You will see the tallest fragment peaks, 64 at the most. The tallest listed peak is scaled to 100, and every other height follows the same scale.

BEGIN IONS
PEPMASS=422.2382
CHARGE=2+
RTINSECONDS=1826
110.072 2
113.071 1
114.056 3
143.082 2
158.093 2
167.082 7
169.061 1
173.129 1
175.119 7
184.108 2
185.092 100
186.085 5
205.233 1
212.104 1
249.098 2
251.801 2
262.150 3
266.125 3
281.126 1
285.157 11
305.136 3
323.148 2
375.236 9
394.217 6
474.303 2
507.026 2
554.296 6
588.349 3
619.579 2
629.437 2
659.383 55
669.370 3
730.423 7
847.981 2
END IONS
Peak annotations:
m/z 185.092: b2
m/z 659.383: y6
m/z 285.157: ANV internal
m/z 375.236: y3
m/z 167.082: b2-H2O
m/z 175.119: y1
m/z 730.423: y7
m/z 588.349: y5
m/z 114.056: b1
m/z 262.150: y2
m/z 474.303: y4
m/z 143.082: AA internal
m/z 158.093: y1-NH3
Plausible peptides:
- (ac)-AAANVISR, probability 99%
PTMs: acetylation on the N-terminus
Chemical formula: C35H62N12O12
Species: Homo sapiens
Stretches of unproven order: none

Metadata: organism=Homo sapiens. The proteins were cleaved with trypsin. Fragmentation used: HCD.